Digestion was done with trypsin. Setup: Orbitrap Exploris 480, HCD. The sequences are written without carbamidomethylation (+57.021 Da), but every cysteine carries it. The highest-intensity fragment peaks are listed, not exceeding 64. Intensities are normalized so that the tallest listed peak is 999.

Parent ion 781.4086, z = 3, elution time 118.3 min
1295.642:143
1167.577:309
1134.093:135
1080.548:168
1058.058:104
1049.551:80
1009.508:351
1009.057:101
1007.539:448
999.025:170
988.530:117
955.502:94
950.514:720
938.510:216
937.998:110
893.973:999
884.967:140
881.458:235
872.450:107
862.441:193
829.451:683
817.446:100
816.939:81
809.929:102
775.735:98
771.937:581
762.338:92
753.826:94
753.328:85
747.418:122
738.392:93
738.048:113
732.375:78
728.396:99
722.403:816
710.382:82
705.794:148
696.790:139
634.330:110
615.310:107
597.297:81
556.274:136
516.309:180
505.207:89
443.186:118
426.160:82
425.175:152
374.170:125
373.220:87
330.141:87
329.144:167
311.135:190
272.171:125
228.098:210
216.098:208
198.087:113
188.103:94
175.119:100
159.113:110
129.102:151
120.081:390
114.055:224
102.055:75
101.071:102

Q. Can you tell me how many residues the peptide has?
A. Peptide length = 20 residues.

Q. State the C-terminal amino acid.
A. R (arginine).

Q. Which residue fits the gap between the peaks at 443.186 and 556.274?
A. Observed difference: 113.088. Matching residue: leucine or isoleucine (L/I). Residue mass: 113.084.

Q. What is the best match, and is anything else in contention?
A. [Acetyl]-ANTNLEDVPSLDLMTELLRR
How sure: 99%

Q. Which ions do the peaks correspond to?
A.
* 175.119 = y1
* 516.309 = y8(2+)
* 722.403 = y12(2+)
* 771.937 = y13(2+)
* 829.451 = y14(2+)
* 893.973 = y15(2+)
* 950.514 = y16(2+)
* 1007.539 = y17(2+)
* 1058.058 = y18(2+)
* 114.055 = b1
* 228.098 = b2
* 329.144 = b3
* 443.186 = b4
* 556.274 = b5
* 884.967 = y15-18(2+)
* 999.025 = y17-17(2+)
* 1049.551 = y18-17(2+)
* 311.135 = b3-18
* 425.175 = b4-18
* 426.160 = b4-17
* 775.735 = parent-17(3+)
* 188.103 = internal NT-28
* 198.087 = internal NT-18
* 216.098 = internal NT
* 330.141 = internal NTN
* 102.055 = imm(E)

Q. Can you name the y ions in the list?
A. y1, y8, y12, y13, y14, y15, y16, y17 and y18.